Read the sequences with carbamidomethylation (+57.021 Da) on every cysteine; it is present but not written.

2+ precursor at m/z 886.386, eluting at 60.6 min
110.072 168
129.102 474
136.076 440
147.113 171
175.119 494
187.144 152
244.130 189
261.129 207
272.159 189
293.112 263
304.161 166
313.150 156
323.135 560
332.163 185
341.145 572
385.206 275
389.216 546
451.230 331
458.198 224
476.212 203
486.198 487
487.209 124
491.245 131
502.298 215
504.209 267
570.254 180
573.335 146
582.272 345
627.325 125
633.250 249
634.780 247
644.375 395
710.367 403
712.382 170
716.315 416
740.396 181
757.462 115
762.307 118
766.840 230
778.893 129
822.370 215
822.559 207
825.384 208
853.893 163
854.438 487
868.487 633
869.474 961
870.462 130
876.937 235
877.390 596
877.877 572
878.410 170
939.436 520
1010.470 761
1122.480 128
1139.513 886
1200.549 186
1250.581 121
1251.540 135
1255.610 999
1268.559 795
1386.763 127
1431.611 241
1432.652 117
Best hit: (-17.03)-QGATYEEANDKMFER
Assignment confidence: 99%
Could also be: nothing close
PTMs: cyclisation to pyroglutamate on the N-terminus
Chemical formula: C75H110N20O28S
Bonds covered: 12 of 14
Observed mass: 1770.757 Da
Residues the ladder does not order: Q1-A3
Peak annotations:
y1 175.119
y2 304.161
y3 451.230
y4 582.272
y5 710.367
y6 825.384
y7 939.436
y8 1010.470
y9 1139.513
y9^2+ 570.254
y10 1268.559
y10^2+ 634.780
y11 1431.611
y11^2+ 716.315
y12^2+ 766.840
b4 341.145
b5 504.209
b6 633.250
y9-17 1122.480
y10-17 1251.540
b4-18 323.135
b5-18 486.198
a4 313.150
a5 476.212
prec-17^2+ 877.877
internal DK 244.130
internal YE 293.112
imm. Y 136.076

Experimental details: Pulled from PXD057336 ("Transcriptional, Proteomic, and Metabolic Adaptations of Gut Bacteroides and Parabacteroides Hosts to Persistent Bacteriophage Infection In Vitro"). Protease for the digest: trypsin. Precursors were fragmented using HCD; instrument: Orbitrap Exploris 480.